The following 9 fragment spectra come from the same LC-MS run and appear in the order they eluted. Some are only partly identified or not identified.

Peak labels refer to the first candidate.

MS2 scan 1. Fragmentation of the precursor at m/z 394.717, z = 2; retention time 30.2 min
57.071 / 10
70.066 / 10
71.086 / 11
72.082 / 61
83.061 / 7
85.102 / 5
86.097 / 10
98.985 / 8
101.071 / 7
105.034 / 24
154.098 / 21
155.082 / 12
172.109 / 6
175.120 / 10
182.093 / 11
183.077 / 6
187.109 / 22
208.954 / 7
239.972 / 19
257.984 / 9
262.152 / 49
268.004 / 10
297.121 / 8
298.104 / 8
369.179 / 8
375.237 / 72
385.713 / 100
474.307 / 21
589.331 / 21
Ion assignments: 175.120 y1 +R | 262.152 y2 +S | 375.237 y3 +L | 474.307 y4 +V | 589.331 y5 +D | 182.093 b2-H2O | 183.077 b2-NH3 | 297.121 b3-H2O | 298.104 b3-NH3 | 101.071 a1 | 172.109 a2 | 385.713 p-H2O²⁺ | 72.082 imm. V | 86.097 imm. L/I
Sequence: QADVLSR, 0.95

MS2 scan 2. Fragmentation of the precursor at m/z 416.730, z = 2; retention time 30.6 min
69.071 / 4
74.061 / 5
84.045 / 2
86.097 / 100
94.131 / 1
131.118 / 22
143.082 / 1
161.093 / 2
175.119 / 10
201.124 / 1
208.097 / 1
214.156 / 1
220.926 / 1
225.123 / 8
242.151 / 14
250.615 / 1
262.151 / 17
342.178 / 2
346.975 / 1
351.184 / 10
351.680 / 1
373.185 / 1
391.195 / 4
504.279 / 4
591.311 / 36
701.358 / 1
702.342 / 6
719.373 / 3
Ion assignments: 175.119 y1 +R | 262.151 y2 +S | 391.195 y3 +E | 504.279 y4 +L | 591.311 y5 +S | 719.373 y6 +Q | 242.151 b2 +IQ | 373.185 y3-H2O | 701.358 y6-H2O | 702.342 y6-NH3 | 351.184 y6-H2O²⁺ | 351.680 y6-NH3²⁺ | 225.123 b2-NH3 | 214.156 a2 | 201.124 internal SL | 84.045 imm. E-H2O | 86.097 imm. L/I
Sequence: IQSLESR, 0.98

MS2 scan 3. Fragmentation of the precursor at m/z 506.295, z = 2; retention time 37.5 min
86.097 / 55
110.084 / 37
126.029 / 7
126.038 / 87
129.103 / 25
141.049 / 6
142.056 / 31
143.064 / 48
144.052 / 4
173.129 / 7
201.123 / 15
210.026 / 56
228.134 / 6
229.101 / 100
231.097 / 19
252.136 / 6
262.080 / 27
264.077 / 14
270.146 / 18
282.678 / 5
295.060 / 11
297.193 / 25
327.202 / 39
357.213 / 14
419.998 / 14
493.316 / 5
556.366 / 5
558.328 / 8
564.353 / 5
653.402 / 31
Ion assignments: 357.213 y4 | 653.402 y7 +PAK | 327.202 y7²⁺ | 201.123 b2 +LS | 270.146 b3-H2O | 173.129 a2 | 297.193 internal PAK | 493.316 internal PAKPV | 564.353 internal PAKPVA | 86.097 imm. L/I
Sequence: LSSAPAKPVAA, 0.70

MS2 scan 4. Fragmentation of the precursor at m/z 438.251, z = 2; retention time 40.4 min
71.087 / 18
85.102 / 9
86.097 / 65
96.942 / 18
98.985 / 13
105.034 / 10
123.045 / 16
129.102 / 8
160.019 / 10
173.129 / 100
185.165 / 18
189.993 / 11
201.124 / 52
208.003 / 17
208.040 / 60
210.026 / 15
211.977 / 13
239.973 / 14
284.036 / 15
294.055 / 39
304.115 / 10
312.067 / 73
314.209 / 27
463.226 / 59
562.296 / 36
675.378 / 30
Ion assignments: 463.226 y5 | 562.296 y6 +V | 675.378 y7 +L | 201.124 b2 +SI | 314.209 b3 +L | 173.129 a2 | 86.097 imm. L/I
Sequence: SILVSGGSR, 0.70

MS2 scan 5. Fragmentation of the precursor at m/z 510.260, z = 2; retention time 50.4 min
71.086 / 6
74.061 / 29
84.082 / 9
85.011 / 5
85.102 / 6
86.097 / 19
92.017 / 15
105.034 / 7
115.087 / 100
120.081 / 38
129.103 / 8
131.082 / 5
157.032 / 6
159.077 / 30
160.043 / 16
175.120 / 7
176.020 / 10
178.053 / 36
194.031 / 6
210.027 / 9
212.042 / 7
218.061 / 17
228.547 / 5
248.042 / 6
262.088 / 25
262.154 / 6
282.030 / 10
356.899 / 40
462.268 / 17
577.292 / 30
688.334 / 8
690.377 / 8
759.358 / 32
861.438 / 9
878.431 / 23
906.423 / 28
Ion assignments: 175.120 y1 +R | 262.154 y2 +S | 462.268 y4 +LS | 577.292 y5 +D | 690.377 y6 +L | 861.438 y9 +GGG | 159.077 b2 +TG | 74.061 a1 | 131.082 a2 | 86.097 imm. L/I
Sequence: TGGGGLDLSSR, 0.90

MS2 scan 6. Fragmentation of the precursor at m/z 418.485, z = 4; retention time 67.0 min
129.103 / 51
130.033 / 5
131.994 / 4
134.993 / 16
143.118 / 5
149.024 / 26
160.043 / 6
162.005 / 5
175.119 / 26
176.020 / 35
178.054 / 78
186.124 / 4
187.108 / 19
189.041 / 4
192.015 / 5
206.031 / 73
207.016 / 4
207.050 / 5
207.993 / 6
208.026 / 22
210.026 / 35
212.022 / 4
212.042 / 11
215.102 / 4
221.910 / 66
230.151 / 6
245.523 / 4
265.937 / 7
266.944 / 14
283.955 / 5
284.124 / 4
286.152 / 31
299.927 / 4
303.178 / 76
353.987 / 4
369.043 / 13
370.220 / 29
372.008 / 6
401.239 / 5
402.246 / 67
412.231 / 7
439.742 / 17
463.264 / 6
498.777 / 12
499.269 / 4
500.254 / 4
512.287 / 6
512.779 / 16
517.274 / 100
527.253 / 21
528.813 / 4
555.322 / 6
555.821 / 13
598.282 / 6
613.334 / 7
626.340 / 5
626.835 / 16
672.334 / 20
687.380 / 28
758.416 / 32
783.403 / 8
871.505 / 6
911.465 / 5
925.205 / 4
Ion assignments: 175.119 y1 +R | 303.178 y2 +Q | 402.246 y3 +V | 517.274 y4 +D | 687.380 y6 +GL | 758.416 y7 +A | 871.505 y8 +I | 528.813 y10²⁺ +GK | 672.334 b7 | 286.152 y2-NH3 | 613.334 y5-NH3 | 555.322 y11-H2O²⁺ | 555.821 y11-NH3²⁺ | 284.124 b3-NH3 | 527.253 b5-NH3 | 598.282 b6-NH3 | 783.403 b8-NH3 | 512.287 b11-H2O²⁺ | 512.779 b11-NH3²⁺ | 626.340 b13-H2O²⁺ | 626.835 b13-NH3²⁺ | 186.124 internal GK | 187.108 internal DV-CO | 215.102 internal DV | 230.151 internal TK
Sequence: QATKDAGKIAGLDVQR, 0.99

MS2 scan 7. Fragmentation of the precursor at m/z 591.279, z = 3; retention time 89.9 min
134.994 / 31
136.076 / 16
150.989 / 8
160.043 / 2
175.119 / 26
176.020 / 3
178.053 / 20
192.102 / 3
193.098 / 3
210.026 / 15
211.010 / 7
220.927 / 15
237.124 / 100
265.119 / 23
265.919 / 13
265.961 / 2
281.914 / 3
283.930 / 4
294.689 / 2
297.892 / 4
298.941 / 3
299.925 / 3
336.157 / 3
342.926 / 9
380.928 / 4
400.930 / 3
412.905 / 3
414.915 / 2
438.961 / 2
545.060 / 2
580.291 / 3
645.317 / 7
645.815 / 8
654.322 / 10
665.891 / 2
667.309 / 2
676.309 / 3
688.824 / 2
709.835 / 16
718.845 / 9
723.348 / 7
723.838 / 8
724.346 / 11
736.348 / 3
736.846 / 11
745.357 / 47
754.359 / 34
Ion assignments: 175.119 y1 +R | 294.689 y4²⁺ +RTR | 654.322 y10²⁺ | 718.845 y11²⁺ +E | 754.359 y12²⁺ +A | 265.119 b2 +TY | 336.157 b3 +A | 580.291 y9-NH3²⁺ | 645.317 y10-H2O²⁺ | 645.815 y10-NH3²⁺ | 709.835 y11-H2O²⁺ | 745.357 y12-H2O²⁺ | 237.124 a2 | 136.076 imm. Y
Sequence: TYAEMENVMDRTRR, 0.80

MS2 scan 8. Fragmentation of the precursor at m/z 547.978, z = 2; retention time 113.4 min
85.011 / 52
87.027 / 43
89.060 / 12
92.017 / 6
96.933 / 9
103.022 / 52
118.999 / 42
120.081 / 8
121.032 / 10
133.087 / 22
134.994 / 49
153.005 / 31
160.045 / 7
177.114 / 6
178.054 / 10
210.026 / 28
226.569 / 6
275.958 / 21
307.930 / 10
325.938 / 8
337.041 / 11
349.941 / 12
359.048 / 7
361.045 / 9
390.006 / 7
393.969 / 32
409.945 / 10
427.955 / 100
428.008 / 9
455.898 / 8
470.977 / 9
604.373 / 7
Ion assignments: nothing assigned
Sequence: no reliable match

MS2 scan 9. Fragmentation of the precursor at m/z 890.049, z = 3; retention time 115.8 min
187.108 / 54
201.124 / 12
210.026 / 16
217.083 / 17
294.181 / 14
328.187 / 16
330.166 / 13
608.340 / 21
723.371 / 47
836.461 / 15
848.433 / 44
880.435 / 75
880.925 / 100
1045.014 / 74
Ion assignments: nothing assigned
Sequence: unknown

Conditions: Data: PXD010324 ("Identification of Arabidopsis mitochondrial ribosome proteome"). The biological source of the sample is Arabidopsis thaliana. The study defines the protein composition of the Arabidopsis mitochondrial ribosome. Mitoribosomes were immunopurified from flower mitochondria of an rPPR1-HA line under different KCl concentrations, in triplicate. Monosomes from wild-type cell-culture mitochondria were also separated on sucrose gradients. Sample details: material: purified mitochondria from flowers; dose: 100 mM KCl. The protein sample was treated with trypsin for digestion. Tandem mass spectra were obtained on Q Exactive.